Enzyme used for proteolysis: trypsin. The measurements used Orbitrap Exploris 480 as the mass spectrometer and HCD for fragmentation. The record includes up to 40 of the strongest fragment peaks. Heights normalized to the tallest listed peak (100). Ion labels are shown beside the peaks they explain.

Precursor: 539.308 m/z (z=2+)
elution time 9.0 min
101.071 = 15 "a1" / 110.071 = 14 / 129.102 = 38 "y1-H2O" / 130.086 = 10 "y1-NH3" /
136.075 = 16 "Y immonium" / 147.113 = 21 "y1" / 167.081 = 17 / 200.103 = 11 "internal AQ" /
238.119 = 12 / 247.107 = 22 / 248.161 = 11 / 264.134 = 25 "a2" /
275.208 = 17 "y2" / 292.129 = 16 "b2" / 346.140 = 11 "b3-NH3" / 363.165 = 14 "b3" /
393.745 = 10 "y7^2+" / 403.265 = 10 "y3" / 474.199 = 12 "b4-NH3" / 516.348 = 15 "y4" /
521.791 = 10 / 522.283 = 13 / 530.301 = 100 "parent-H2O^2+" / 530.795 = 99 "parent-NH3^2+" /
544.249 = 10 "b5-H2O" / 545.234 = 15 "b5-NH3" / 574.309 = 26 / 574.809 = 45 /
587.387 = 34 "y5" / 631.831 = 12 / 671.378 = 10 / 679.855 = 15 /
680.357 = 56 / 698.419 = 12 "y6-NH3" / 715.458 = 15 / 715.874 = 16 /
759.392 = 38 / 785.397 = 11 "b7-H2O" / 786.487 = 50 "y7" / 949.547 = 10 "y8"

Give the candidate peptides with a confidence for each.
QYAQALQKK
Chance of being right: 0.99

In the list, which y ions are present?
y1, y2, y3, y4, y5, y7 and y8.